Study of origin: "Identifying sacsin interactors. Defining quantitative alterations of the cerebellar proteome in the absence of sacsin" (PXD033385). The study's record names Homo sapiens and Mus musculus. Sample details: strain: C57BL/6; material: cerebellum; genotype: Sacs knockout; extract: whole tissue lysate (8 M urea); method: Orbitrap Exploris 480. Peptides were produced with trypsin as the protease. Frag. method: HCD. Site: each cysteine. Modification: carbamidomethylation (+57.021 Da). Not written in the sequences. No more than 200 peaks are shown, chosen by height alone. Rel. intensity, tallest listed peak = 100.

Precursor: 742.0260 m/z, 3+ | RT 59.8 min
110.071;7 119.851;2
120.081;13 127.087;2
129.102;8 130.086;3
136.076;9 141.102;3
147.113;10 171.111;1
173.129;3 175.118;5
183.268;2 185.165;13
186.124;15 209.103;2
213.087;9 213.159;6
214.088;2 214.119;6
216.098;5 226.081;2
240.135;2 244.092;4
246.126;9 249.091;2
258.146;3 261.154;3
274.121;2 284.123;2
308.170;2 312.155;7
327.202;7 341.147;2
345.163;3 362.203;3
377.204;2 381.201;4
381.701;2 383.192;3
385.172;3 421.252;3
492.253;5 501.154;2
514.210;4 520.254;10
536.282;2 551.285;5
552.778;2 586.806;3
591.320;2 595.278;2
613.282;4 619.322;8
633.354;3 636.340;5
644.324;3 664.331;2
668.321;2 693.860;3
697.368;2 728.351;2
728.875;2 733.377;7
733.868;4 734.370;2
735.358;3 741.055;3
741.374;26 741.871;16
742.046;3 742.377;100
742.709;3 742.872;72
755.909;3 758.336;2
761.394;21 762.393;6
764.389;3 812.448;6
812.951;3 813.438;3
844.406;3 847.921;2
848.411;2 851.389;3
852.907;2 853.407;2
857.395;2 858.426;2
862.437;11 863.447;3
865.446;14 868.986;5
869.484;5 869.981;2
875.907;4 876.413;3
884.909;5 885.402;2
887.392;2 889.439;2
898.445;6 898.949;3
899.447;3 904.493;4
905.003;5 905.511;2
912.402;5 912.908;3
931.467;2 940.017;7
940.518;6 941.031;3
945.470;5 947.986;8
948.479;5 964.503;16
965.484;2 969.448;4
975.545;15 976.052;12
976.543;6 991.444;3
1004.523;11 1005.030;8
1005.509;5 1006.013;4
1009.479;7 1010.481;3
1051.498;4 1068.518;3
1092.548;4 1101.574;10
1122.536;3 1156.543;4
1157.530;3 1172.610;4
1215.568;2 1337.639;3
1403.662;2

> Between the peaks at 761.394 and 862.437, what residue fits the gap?
The gap comes to 101.043. The residue that fits is threonine (T), residue mass 101.048.

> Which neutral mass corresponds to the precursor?
2223.056 Da, which is the difference m/z − 1.00728 multiplied by 3.

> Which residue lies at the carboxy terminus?
R = arginine.

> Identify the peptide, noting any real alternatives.
1. VINEPGETEVFM(ox)TPQDFVR - 0.99

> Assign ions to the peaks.
175.118: y1 | 421.252: y3 | 536.282: y4 | 664.331: y5 | 761.394: y6 | 381.201: y6++ | 862.437: y7 | 1009.479: y8 | 1156.543: y9 | 884.909: y15++ | 213.159: b2 | 327.202: b3 | 969.448: b9 | 1068.518: b10 | 1215.568: b11 | 945.470: y8-CH4SO | 1092.548: y9-CH4SO | 875.907: y15-H2O++ | 1051.498: b10-NH3 | 185.165: a2 | 284.123: int. EPG | 341.147: int. NEP | 385.172: int. PGET | 514.210: int. PGETE | 613.282: int. PGETEV | 120.081: immonium F | 381.701: y6++ iso1 | 762.393: y6 iso1 | 863.447: y7 iso1 | 876.413: y15-H2O++ iso1 | 1010.481: y8 iso1

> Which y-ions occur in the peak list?
y1, y3, y4, y5, y6, y7, y8, y9 and y15.